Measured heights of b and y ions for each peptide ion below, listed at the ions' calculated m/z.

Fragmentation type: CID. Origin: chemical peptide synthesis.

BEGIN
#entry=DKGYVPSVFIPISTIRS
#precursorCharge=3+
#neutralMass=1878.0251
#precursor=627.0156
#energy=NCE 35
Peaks
188.121 0.1 "y(3) 2+"
244.129 0.2 "b(2)"
262.151 1.4 "y(2)"
282.145 0.1 "b(5) 2+"
282.161 0.1 "y(5) 2+"
301.151 0.1 "b(3)"
330.671 0.1 "b(6) 2+"
338.703 0.1 "y(6) 2+"
374.187 0.2 "b(7) 2+"
375.235 3.5 "y(3)"
387.229 60.0 "y(7) 2+"
423.721 2.3 "b(8) 2+"
443.771 4.9 "y(8) 2+"
464.214 2.0 "b(4)"
476.283 7.4 "y(4)"
497.256 17.2 "b(9) 2+"
517.306 1.9 "y(9) 2+"
553.798 66.1 "b(10) 2+"
563.282 29.7 "b(5)"
563.315 29.7 "y(5)"
602.324 3.9 "b(11) 2+"
610.356 0.5 "y(11) 2+"
658.866 7.2 "b(12) 2+"
658.882 7.2 "y(12) 2+"
660.335 3.8 "b(6)"
676.399 6.3 "y(6)"
702.382 10.1 "b(13) 2+"
708.417 1.0 "y(13) 2+"
747.367 1.0 "b(7)"
752.906 6.4 "b(14) 2+"
773.452 100.0 "y(7)"
809.448 2.8 "b(15) 2+"
818.459 0.5 "y(15) 2+"
846.436 6.0 "b(8)"
882.506 0.1 "y(16) 2+"
886.536 3.1 "y(8)"
887.499 9.9 "b(16) 2+"
993.504 20.9 "b(9)"
1033.604 1.7 "y(9)"
1106.588 23.3 "b(10)"
1132.672 0.1 "y(10)"
1219.704 0.1 "y(11)"
1316.725 0.1 "b(12)"
1316.757 0.1 "y(12)"
END

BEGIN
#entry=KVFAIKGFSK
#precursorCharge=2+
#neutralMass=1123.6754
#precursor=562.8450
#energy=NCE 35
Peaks
228.171 10.8 "b(2)"
234.145 6.3 "y(2)"
280.184 2.3 "b(5) 2+"
340.211 4.6 "y(6) 2+"
344.231 1.2 "b(6) 2+"
375.239 11.4 "b(3)"
381.213 13.1 "y(3)"
438.235 31.9 "y(4)"
446.276 8.2 "b(4)"
449.263 32.7 "y(8) 2+"
489.792 34.7 "b(9) 2+"
498.797 93.4 "y(9) 2+"
566.330 2.0 "y(5)"
679.414 20.5 "y(6)"
687.455 15.0 "b(6)"
744.477 4.7 "b(7)"
750.451 37.7 "y(7)"
891.545 9.2 "b(8)"
897.519 100.0 "y(8)"
978.577 26.1 "b(9)"
996.588 83.7 "y(9)"
END

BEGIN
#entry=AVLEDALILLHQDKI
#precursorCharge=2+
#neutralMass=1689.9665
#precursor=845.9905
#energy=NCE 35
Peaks
260.197 4.0 "y(2)"
284.197 1.2 "b(3)"
375.224 6.3 "y(3)"
413.239 4.4 "b(4)"
503.282 15.2 "y(4)"
528.266 7.7 "b(5)"
546.842 0.5 "y(9) 2+"
582.361 3.5 "y(10) 2+"
599.304 19.8 "b(6)"
639.874 8.2 "y(11) 2+"
640.341 100.0 "y(5)"
658.882 1.1 "b(12) 2+"
704.396 24.2 "y(12) 2+"
712.388 52.9 "b(7)"
716.396 3.2 "b(13) 2+"
753.425 60.2 "y(6)"
760.938 68.5 "y(13) 2+"
780.443 16.1 "b(14) 2+"
810.472 12.3 "y(14) 2+"
825.472 53.9 "b(8)"
866.509 97.3 "y(7)"
938.556 52.2 "b(9)"
979.594 69.4 "y(8)"
1051.640 28.0 "b(10)"
1092.678 42.7 "y(9)"
1163.715 32.5 "y(10)"
1188.699 35.1 "b(11)"
1278.742 23.2 "y(11)"
1316.757 14.0 "b(12)"
1407.784 11.9 "y(12)"
1431.784 34.2 "b(13)"
1520.868 4.7 "y(13)"
END

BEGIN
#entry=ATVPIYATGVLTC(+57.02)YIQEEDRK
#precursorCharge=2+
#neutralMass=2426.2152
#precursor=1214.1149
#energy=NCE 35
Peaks
369.213 0.2 "b(4)"
418.241 5.1 "y(3)"
482.297 0.4 "b(5)"
547.283 13.8 "y(4)"
645.361 2.9 "b(6)"
671.309 0.4 "y(10) 2+"
676.326 15.1 "y(5)"
716.398 0.5 "b(7)"
777.385 1.8 "y(12) 2+"
804.385 17.3 "y(6)"
817.445 1.6 "b(8)"
856.420 12.9 "y(14) 2+"
874.467 2.1 "b(9)"
891.938 4.6 "y(15) 2+"
917.469 12.2 "y(7)"
973.535 24.8 "b(10)"
1080.532 100.0 "y(8)"
1086.619 3.0 "b(11)"
1128.073 1.0 "y(19) 2+"
1178.596 2.3 "y(20) 2+"
1187.667 3.0 "b(12)"
1240.563 17.9 "y(9)"
1341.610 36.9 "y(10)"
1347.698 0.2 "b(13)"
1454.694 32.9 "y(11)"
1510.761 0.8 "b(14)"
1553.763 10.9 "y(12)"
1610.784 22.2 "y(13)"
1623.845 1.9 "b(15)"
1711.832 16.9 "y(14)"
1751.904 0.8 "b(16)"
1782.869 8.5 "y(15)"
1945.932 2.4 "y(16)"
END

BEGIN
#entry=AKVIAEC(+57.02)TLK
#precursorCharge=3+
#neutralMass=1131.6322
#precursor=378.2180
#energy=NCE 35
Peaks
147.113 11.2 "y(1)"
181.126 1.3 "y(3) 2+"
200.139 15.1 "b(2)"
206.650 4.0 "b(4) 2+"
242.168 20.7 "b(5) 2+"
260.197 7.8 "y(2)"
261.141 20.9 "y(4) 2+"
299.208 5.3 "b(3)"
306.689 47.9 "b(6) 2+"
325.663 24.2 "y(5) 2+"
361.181 100.0 "y(6) 2+"
361.245 100.0 "y(3)"
386.705 3.7 "b(7) 2+"
412.292 44.4 "b(4)"
417.723 4.2 "y(7) 2+"
437.229 8.5 "b(8) 2+"
467.257 26.4 "y(8) 2+"
483.329 27.0 "b(5)"
493.771 8.1 "b(9) 2+"
521.275 62.6 "y(4)"
531.305 13.2 "y(9) 2+"
612.372 7.2 "b(6)"
650.318 33.6 "y(5)"
721.355 9.7 "y(6)"
772.402 0.7 "b(7)"
834.439 0.2 "y(7)"
873.450 1.6 "b(8)"
933.507 0.1 "y(8)"
END

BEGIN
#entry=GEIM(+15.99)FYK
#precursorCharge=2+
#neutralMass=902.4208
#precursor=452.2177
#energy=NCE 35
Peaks
147.113 7.5 "y(1)"
187.071 31.2 "b(2)"
300.155 9.0 "b(3)"
310.176 11.6 "y(2)"
359.186 46.4 "y(5) 2+"
423.707 16.1 "y(6) 2+"
447.191 0.7 "b(4)"
457.245 8.8 "y(3)"
594.259 8.2 "b(5)"
604.280 43.7 "y(4)"
717.364 100.0 "y(5)"
757.323 22.7 "b(6)"
END